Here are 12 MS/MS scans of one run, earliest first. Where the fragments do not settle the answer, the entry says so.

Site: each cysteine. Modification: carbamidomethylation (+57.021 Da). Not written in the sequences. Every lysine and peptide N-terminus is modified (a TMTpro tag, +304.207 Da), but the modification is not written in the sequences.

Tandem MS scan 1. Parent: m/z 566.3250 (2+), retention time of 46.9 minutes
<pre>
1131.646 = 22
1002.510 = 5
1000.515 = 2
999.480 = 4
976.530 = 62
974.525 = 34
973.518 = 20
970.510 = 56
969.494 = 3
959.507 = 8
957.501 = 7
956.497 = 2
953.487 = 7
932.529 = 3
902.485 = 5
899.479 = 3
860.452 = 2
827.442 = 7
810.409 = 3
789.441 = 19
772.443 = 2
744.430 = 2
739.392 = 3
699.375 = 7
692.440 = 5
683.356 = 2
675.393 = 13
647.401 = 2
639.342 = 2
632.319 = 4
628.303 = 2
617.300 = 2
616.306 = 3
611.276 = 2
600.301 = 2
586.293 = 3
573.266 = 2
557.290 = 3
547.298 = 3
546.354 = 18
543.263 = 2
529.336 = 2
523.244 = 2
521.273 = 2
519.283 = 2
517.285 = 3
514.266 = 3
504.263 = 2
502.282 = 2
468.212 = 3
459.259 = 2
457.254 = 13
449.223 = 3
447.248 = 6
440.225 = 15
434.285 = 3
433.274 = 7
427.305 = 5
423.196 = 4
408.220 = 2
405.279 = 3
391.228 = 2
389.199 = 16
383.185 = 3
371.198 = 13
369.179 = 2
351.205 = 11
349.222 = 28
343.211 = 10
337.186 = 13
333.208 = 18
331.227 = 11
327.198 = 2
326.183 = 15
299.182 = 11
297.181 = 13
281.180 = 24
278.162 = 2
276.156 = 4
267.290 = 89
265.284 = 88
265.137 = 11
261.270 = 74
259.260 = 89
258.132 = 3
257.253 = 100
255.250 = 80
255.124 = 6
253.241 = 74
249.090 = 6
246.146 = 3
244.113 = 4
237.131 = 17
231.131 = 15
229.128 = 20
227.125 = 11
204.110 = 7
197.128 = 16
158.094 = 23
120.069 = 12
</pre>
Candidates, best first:
  QLENPAR [0.90]
PTMs: only the fixed ones
Theoretical neutral mass: 1130.6369 Da
Labelled peaks: y3 = 343.211; y4 = 457.254; y4 2+ = 229.128; y5 = 586.293; y6 = 699.375; b1 = 433.274; b2 = 546.354; b3 = 675.393; b4 = 789.441; y1-NH3 = 158.094; y3-NH3 = 326.183; y4-NH3 = 440.225; b2-NH3 = 529.336; a1 = 405.279; a3 = 647.401; precursor = 1131.646

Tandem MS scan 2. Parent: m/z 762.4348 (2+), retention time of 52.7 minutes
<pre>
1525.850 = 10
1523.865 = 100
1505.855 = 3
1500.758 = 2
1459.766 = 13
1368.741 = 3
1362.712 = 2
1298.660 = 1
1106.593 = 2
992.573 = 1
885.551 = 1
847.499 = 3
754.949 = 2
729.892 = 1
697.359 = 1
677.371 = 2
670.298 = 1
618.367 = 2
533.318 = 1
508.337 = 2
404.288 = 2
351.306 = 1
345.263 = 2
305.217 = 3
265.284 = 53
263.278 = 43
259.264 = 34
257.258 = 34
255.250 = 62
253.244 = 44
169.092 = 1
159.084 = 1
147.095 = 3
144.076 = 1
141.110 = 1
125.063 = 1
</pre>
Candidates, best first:
  VEGSPNQGK [0.90]
PTMs: only the fixed ones
Theoretical neutral mass: 1522.8601 Da
Labelled peaks: y2 = 508.337; y5 = 847.499; b1 = 404.288; b2 = 533.318; b4 = 677.371

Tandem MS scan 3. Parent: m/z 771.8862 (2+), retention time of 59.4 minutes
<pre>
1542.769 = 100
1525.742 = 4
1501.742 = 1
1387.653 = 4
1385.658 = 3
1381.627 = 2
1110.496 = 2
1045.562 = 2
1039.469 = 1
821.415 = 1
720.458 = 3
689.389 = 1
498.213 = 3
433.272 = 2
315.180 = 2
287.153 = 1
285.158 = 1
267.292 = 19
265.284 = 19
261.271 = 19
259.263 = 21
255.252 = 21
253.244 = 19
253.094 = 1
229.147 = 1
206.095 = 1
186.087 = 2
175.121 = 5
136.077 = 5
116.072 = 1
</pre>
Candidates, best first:
  QAANLQDCYR [0.90]
PTMs: only the fixed ones
Theoretical neutral mass: 1541.7581 Da
Labelled peaks: y1 = 175.121; y3 = 498.213; y8 = 1039.469; y9 = 1110.496; b1 = 433.272; b4 = 689.389; b7 = 1045.562; precursor = 1542.769; immonium Y = 136.077

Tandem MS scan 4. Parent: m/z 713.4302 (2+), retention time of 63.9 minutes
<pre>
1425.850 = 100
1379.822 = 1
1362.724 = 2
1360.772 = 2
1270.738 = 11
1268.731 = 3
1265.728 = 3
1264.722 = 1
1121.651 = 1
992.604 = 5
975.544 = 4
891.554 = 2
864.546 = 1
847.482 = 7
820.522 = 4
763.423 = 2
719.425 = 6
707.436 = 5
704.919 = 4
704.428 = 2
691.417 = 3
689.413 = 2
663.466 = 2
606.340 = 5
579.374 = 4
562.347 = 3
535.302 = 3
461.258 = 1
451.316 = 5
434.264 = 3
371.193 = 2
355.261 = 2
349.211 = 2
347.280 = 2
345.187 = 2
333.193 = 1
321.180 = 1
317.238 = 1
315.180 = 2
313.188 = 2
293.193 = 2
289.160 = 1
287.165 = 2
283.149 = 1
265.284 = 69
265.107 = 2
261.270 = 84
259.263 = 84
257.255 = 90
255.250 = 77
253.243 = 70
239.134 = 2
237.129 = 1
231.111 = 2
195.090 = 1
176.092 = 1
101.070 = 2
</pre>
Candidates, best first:
  ETALQQK [0.90]
PTMs: only the fixed ones
Theoretical neutral mass: 1424.8484 Da
Labelled peaks: y1 = 451.316; y2 = 579.374; y3 = 707.436; y4 = 820.522; y5 = 891.554; y6 = 992.604; b2 = 535.302; b3 = 606.340; b4 = 719.425; b5 = 847.482; b6 = 975.544; y2-NH3 = 562.347; precursor-H2O 2+ = 704.428; precursor-NH3 2+ = 704.919; precursor = 1425.850; immonium Q = 101.070

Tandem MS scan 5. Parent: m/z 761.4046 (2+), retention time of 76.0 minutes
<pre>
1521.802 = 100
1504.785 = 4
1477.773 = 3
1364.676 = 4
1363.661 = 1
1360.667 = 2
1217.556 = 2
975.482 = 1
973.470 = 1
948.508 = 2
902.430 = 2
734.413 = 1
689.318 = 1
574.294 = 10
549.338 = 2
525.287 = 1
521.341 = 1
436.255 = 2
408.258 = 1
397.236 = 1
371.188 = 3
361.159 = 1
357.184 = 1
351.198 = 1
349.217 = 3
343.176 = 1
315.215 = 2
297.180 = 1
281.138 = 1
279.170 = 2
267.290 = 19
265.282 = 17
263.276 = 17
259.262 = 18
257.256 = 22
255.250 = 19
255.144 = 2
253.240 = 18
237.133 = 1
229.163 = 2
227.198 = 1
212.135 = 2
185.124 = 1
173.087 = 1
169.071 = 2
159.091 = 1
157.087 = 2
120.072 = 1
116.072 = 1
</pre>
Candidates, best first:
  MIANVDTNSPR [0.90]
PTMs: only the fixed ones
Theoretical neutral mass: 1520.7942 Da
Labelled peaks: y5 = 574.294; y6 = 689.318; y8 = 902.430; y9 = 973.470; b1 = 436.255; b2 = 549.338; b4 = 734.413; b6 = 948.508; y2-NH3 = 255.144; a1 = 408.258; a2 = 521.341; precursor = 1521.802

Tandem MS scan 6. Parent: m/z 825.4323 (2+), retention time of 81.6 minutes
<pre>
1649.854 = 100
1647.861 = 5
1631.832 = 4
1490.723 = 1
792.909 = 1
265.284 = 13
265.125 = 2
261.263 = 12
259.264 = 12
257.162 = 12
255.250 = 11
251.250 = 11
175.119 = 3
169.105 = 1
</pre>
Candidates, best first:
  DLQLQCEANVR [0.60]
Labelled peaks: y1 = 175.119; y2-NH3 = 257.162; precursor = 1649.854

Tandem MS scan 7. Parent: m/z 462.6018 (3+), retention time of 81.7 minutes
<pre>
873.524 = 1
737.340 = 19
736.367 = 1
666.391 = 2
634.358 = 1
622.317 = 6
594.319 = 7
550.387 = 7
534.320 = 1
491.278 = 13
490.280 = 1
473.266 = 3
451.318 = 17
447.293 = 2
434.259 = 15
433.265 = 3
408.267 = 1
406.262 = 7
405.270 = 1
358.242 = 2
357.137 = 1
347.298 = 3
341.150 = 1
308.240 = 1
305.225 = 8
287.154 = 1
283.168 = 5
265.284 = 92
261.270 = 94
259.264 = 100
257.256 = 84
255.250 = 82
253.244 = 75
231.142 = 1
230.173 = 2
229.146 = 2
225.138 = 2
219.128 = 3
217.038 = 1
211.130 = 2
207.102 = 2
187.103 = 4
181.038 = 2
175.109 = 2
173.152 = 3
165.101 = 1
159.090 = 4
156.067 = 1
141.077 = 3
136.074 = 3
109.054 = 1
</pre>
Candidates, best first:
  EGMDVVK [0.90]
PTMs: only the fixed ones
Theoretical neutral mass: 1384.7881 Da
Labelled peaks: y1 = 451.318; y2 = 550.387; b1 = 434.259; b2 = 491.278; b3 = 622.317; b4 = 737.340; b2-H2O = 473.266; a1 = 406.262; a3 = 594.319

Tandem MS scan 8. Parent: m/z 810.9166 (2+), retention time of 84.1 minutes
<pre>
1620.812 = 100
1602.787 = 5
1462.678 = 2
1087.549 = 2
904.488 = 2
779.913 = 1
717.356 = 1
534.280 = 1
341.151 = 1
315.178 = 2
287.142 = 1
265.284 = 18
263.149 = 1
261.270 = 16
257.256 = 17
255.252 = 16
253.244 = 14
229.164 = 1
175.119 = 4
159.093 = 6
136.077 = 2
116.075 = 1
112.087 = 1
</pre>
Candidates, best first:
  NDAWLPSQETR [0.90]
PTMs: only the fixed ones
Theoretical neutral mass: 1619.8228 Da
Labelled peaks: y1 = 175.119; y6 = 717.356; y9 = 1087.549; b2 = 534.280; b5 = 904.488; immonium R-NH3 = 112.087; immonium W = 159.093

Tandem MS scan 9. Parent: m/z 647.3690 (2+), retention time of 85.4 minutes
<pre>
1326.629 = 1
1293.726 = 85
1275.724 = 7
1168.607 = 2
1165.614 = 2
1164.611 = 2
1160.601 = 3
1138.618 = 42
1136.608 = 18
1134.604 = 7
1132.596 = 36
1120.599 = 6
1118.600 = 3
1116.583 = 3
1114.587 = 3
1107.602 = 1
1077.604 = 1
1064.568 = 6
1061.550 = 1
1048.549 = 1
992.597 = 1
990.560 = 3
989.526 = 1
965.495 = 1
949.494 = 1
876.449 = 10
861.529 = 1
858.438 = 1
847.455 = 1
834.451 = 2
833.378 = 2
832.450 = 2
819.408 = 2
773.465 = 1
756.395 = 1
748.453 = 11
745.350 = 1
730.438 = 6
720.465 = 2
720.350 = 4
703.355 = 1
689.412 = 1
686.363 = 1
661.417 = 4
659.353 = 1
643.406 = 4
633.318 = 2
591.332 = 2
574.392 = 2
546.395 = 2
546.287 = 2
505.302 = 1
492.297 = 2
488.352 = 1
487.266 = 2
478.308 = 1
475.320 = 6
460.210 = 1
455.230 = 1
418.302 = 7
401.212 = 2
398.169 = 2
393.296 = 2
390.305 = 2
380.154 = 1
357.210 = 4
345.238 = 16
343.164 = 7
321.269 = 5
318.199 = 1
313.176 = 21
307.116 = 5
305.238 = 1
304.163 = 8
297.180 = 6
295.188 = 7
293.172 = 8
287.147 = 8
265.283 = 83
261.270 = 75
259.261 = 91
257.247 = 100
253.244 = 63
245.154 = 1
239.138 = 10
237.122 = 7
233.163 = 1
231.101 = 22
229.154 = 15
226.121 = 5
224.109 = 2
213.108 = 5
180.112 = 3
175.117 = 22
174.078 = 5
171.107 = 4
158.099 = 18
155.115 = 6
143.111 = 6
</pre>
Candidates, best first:
  LGVSSLEER [0.90]
PTMs: only the fixed ones
Theoretical neutral mass: 1292.7261 Da
Labelled peaks: y1 = 175.117; y2 = 304.163; y4 = 546.287; y5 = 633.318; y6 = 720.350; y7 = 819.408; y8 = 876.449; b1 = 418.302; b2 = 475.320; b3 = 574.392; b4 = 661.417; b5 = 748.453; b6 = 861.529; b7 = 990.560; y7-H2O 2+ = 401.212; y8-H2O = 858.438; b4-H2O = 643.406; b5-H2O = 730.438; a1 = 390.305; a3 = 546.395; precursor = 1293.726

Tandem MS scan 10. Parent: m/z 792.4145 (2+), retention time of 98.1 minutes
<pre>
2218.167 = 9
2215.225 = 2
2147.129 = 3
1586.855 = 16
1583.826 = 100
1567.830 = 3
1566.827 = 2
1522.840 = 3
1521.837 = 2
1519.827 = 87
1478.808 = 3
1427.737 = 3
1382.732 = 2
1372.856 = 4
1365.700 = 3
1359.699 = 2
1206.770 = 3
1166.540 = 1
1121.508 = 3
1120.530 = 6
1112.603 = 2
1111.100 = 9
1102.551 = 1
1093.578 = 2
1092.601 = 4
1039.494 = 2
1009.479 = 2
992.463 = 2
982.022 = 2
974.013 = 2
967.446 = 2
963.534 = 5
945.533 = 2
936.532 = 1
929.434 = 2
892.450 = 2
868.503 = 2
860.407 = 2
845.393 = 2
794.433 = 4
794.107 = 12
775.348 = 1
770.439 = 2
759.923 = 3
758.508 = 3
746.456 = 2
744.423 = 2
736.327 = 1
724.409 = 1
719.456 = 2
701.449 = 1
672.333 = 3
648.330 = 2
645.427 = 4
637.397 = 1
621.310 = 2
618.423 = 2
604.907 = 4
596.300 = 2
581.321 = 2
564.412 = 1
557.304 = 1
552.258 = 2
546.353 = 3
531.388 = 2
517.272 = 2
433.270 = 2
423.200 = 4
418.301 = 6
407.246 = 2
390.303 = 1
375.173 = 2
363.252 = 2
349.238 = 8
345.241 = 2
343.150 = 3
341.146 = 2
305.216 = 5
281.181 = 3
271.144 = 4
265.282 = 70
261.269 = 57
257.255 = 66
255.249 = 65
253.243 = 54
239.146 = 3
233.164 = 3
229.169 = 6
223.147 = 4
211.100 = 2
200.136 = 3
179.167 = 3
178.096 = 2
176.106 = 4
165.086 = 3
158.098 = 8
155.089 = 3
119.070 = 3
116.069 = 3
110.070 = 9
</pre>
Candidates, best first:
  LLSTEDIEGM[Oxidation]R [0.90]
PTMs: oxidation on M10
Theoretical neutral mass: 1582.8197 Da
Labelled peaks: y5 = 621.310; y6 = 736.327; y10 = 1166.540; b1 = 418.301; b2 = 531.388; b3 = 618.423; b4 = 719.456; b6 = 963.534; y5-CH4SO = 557.304; y6-CH4SO = 672.333; b4-H2O = 701.449; b6-H2O = 945.533; a1 = 390.303; precursor = 1583.826; whole tag = 305.216

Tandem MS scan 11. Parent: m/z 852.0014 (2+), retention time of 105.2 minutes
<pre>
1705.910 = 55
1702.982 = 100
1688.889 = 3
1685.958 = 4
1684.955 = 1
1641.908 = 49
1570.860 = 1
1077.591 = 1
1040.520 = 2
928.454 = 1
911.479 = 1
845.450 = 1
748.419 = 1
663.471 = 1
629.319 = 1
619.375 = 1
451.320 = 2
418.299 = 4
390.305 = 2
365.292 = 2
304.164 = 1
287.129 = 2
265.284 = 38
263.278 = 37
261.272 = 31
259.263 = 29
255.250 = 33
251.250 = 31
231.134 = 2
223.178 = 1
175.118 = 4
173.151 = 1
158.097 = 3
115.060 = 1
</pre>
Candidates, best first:
  LSNEYEVIK [0.90]
PTMs: only the fixed ones
Theoretical neutral mass: 1701.9798 Da
Labelled peaks: y1 = 451.320; y3 = 663.471; b1 = 418.299; b3 = 619.375; b4 = 748.419; b5 = 911.479; b6 = 1040.520; a1 = 390.305; precursor = 1702.982

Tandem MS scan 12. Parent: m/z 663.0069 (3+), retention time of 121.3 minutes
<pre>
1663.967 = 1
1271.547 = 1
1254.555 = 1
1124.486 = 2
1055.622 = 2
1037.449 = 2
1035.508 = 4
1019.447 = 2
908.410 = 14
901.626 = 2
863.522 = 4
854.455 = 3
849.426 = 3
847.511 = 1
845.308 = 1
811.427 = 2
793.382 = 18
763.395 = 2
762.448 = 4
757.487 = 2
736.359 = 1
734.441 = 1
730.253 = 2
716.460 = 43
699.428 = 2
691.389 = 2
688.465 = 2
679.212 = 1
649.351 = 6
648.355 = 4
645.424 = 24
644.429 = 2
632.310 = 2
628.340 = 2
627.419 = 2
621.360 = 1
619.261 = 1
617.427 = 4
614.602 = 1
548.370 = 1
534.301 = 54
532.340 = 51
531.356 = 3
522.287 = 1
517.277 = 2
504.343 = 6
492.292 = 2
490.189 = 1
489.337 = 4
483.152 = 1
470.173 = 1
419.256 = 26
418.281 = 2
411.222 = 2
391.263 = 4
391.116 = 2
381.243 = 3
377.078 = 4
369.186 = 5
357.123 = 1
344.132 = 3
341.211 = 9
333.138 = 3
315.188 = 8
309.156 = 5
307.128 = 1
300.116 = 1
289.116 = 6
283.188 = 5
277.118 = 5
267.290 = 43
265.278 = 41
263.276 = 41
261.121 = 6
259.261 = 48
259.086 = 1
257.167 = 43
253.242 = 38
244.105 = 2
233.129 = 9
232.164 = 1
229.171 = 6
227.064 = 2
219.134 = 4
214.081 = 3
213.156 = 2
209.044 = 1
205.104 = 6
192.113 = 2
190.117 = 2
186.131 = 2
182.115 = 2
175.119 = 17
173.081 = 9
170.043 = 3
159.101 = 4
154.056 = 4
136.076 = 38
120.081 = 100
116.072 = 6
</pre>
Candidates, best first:
  NLIAFSEDGSDPYVR [0.99]
PTMs: only the fixed ones
Theoretical neutral mass: 1986.0019 Da
Labelled peaks: y1 = 175.119; y4 = 534.301; y6 = 736.359; y7 = 793.382; y8 = 908.410; y9 = 1037.449; y10 = 1124.486; y11 = 1271.547; b1 = 419.256; b2 = 532.340; b3 = 645.424; b4 = 716.460; b5 = 863.522; y4-NH3 = 517.277; y9-H2O = 1019.447; b3-H2O = 627.419; b4-NH3 = 699.428; a1 = 391.263; a2 = 504.343; a3 = 617.427; a4 = 688.465; int. PY-CO = 233.129; int. PY = 261.121; int. SDP = 300.116; immonium F = 120.081; immonium Y = 136.076

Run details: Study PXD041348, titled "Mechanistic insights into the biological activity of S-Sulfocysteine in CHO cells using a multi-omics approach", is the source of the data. The sample originates from Cricetulus griseus. Experimental condition: run type: fraction series; strain: CHO-K1 GS; material: cells; extract: tryptic peptides, high pH reversed-phase fraction; fraction: fraction 2. The protease here was trypsin. The peptides were measured on timsTOF Pro.